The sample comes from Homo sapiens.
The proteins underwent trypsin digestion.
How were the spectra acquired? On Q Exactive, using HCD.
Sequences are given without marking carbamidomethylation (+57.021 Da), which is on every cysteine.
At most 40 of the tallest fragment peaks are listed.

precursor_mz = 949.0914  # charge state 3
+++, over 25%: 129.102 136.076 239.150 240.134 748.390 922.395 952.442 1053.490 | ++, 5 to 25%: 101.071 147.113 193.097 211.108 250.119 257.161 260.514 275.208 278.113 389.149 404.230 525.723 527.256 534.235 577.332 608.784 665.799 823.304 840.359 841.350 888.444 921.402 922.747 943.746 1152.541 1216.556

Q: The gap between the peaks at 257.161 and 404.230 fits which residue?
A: The difference is 147.069, which corresponds to phenylalanine (F), residue mass 147.068.

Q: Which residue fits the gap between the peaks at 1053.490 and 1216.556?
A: Here the gap is 163.066, a match for tyrosine (Y) with its residue mass of 163.063.

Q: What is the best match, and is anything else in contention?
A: QKFM(ox)CEVQVEGYNYTGM(ox)GNSTNKK (99%)

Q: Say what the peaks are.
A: a(1) (101.071), y(1)-H2O (129.102), immonium Y (136.076), y(1) (147.113), b(2)-H2O (239.150), b(2)-NH3 (240.134), int. YN-CO (250.119), b(2) (257.161), y(2) (275.208), int. YN (278.113), int. CEV (389.149), b(3) (404.230), b(8)-NH3^2+ (525.723), y(10)^2+ (527.256), b(8)^2+ (534.235), y(5) (577.332), y(11)^2+ (608.784), y(12)^2+ (665.799), y(7) (748.390), b(6)-NH3 (823.304), y(15)^2+ (840.359), b(7)-H2O (921.402), b(7)-NH3 (922.395), y(9) (952.442), y(10) (1053.490), y(11) (1216.556)

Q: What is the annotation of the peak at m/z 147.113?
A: The peak at m/z 147.113 is y(1): the last residue (K), charge 1+.